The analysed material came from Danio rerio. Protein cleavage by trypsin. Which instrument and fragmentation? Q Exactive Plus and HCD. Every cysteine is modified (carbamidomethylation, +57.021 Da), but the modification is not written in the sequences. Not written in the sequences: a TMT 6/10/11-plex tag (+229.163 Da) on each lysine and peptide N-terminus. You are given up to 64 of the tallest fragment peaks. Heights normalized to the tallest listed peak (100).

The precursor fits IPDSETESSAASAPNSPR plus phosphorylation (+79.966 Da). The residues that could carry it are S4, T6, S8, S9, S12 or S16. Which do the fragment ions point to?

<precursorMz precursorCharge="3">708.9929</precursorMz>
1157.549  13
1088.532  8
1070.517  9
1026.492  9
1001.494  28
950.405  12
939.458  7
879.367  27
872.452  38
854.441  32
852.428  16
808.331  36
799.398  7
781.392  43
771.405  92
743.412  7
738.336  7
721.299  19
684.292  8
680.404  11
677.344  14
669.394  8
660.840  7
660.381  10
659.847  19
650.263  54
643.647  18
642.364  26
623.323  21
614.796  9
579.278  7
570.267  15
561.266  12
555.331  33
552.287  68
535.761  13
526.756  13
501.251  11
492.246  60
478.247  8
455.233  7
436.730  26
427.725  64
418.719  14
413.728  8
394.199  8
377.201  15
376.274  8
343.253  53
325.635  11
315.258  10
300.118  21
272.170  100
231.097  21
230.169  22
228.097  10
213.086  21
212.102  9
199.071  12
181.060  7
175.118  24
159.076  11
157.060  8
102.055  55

y5²⁺ at 325.635, y5 at 650.263 and y6 at 721.299 can be explained by S16 but not by S12. Placement on S16 fits y5 at 650.263, y7 at 808.331 and y8 at 879.367; placement on S9 does not. Putting the modification on S16 matches y5 at 650.263, y7 at 808.331 and y8 at 879.367; putting it on S8 does not. The position is S16, as in IPDSETESSAASAPNS(ph)PR.

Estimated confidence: almost certain
Matched peaks: 175.118: y1 | 272.170: y2 | 650.263: y5 | 325.635: y5²⁺ | 721.299: y6 | 808.331: y7 | 879.367: y8 | 950.405: y9 | 343.253: b1 | 555.331: b3 | 642.364: b4 | 771.405: b5 | 872.452: b6 | 1001.494: b7 | 1088.532: b8 | 455.233: y4-H3PO4 | 552.287: y5-H3PO4 | 623.323: y6-H3PO4 | 781.392: y8-H3PO4 | 852.428: y9-H3PO4 | 939.458: y10-H3PO4 | 1026.492: y11-H3PO4 | 854.441: b6-H2O | 1070.517: b8-H2O | 1157.549: b9-H2O | 315.258: a1 | 743.412: a5 | 159.076: int SA | 212.102: int PN | 213.086: int PD | 231.097: int ET | 300.118: int PDS | 102.055: imm. E | 230.169: whole tag